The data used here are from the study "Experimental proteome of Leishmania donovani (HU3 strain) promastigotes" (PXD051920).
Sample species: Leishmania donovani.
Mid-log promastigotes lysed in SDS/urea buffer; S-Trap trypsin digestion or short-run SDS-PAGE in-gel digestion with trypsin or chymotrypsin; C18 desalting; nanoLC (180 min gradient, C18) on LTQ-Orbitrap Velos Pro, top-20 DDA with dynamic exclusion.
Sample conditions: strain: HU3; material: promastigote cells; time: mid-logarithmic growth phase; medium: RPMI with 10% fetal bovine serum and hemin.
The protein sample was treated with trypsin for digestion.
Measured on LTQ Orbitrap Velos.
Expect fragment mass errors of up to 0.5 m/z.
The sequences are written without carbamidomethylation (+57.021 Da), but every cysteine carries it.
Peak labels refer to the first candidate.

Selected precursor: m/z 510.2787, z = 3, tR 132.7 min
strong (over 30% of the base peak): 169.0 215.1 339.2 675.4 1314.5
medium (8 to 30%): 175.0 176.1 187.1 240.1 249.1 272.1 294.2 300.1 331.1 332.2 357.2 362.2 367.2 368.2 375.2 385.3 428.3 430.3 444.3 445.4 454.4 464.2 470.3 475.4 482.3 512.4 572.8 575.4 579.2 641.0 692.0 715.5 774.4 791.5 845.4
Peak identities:
175.0  y1
375.2  y3
512.4  y4
675.4  y5
774.4  y6
845.4  y7
572.8  y10(2+)
1314.5  y12
715.5  y13(2+)
215.1  b2
272.1  b3
385.3  b4
367.2  b4-18
482.3  b5-18
187.1  a2
357.2  y3-18 or a4
Top hit: VDGLDALAVYHTVR - 99%
PTMs: none | Molecular formula: C68H109N19O21 | Calculated monoisotopic mass: 1527.8045 Da | Bond coverage: 10 of 13 | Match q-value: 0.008 | Order taken from the database: D5-L7, T12-V13